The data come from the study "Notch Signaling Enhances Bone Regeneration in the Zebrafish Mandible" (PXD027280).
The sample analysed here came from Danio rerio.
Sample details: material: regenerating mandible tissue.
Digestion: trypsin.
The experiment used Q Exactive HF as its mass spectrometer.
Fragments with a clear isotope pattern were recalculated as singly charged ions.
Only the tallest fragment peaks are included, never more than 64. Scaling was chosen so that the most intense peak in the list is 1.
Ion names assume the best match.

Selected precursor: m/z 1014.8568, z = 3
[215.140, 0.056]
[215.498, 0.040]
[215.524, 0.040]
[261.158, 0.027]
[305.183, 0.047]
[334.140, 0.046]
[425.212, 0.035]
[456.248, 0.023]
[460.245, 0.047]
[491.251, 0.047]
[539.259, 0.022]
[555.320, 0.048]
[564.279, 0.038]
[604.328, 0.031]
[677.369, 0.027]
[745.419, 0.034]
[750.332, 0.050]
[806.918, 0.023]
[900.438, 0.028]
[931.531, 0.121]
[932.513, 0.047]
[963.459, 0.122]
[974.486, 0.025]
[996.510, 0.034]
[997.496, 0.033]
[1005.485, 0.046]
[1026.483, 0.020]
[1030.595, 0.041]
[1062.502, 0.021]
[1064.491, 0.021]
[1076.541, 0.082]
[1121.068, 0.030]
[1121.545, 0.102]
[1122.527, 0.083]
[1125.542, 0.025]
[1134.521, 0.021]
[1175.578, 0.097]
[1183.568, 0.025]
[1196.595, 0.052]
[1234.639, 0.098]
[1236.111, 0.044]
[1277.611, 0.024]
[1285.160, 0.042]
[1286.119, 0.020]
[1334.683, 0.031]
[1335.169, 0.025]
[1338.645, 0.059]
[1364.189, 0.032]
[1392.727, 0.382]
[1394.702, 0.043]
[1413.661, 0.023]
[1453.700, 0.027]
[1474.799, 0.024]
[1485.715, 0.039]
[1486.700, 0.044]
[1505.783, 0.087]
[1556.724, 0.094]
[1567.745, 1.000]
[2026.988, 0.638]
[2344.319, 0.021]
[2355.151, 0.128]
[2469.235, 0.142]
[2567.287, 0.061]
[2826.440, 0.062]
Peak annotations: 564.279 y5+ | 677.369 y6+ | 996.510 y9+ | 1125.542 y10+ | 1196.595 y11+ | 1392.727 y13+ | 1505.783 y14+ | 1364.189 y27++ | 215.140 b2+
Sequence: TLTGIVIDSGDGVTHAIPVAEGYVIGSC[+57.0215]IK, probability 85%
Modified residues: carbamidomethylation on C28 | Molecular formula: C134H220N34O44S | Monoisotopic mass: 3041.5743 Da | Error: -8.5 ppm | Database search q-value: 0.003 | Protein: Actin-related protein 3B isoform X1 (actr3b, A0A8M2B9D0) | Residues: 163-192 | Taxon: Danio rerio | Precursor neutral mass: 3041.549 Da | Residues whose order the peaks leave open: T1-L2, G4-A16, P18-V19, G22-V24, G26-K30